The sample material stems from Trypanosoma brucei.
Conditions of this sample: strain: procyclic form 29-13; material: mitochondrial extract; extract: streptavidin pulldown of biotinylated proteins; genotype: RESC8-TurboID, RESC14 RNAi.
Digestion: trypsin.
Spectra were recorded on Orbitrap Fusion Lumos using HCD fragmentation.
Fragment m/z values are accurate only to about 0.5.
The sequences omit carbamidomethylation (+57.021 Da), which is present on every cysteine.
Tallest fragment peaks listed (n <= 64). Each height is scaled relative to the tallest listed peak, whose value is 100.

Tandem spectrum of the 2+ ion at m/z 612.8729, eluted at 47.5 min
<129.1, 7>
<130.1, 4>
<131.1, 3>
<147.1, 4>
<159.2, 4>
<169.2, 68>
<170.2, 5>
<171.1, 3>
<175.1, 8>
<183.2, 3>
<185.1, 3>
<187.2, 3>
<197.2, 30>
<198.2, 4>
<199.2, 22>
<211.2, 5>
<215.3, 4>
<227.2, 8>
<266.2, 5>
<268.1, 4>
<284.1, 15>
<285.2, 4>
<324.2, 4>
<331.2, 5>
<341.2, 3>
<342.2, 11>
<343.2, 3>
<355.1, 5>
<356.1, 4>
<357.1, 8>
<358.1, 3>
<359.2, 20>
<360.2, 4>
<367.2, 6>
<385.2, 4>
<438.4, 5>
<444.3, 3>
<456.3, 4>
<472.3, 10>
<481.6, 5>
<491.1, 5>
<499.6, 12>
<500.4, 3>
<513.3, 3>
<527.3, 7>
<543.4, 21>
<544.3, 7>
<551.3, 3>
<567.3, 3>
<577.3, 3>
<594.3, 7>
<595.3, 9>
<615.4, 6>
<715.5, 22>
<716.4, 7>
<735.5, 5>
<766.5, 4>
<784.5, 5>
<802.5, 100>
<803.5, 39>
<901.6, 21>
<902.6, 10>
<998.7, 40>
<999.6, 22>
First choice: LLPVSTAAIPSR
Certainty: 0.99
Theoretical neutral mass: 1223.7238 Da
Bond coverage: 8 of 11
Source protein: Uncharacterized protein (Tb09.160.4750, Q38ET1)
Residues: 598-609
Taxon: Trypanosoma brucei
Neutral mass: 1223.731 Da
Order not shown by the fragments: T6-A7, P10-S11
Annotation: 802.5 y8; 998.7 y10; 803.5 y8 M+1; 199.2 a2; 715.5 y7; 999.6 y10 M+1; 901.6 y9; 543.4 y5; 359.2 y3; 499.6 y10^2+; 342.2 y3-17; 902.6 y9 M+1; 472.3 y4; 227.2 b2; 175.1 y1; 716.4 y7 M+1; 544.3 y5 M+1; 784.5 y8-18; 735.5 b8-18; 324.2 b3; 360.2 y3 M+1; 341.2 y3-18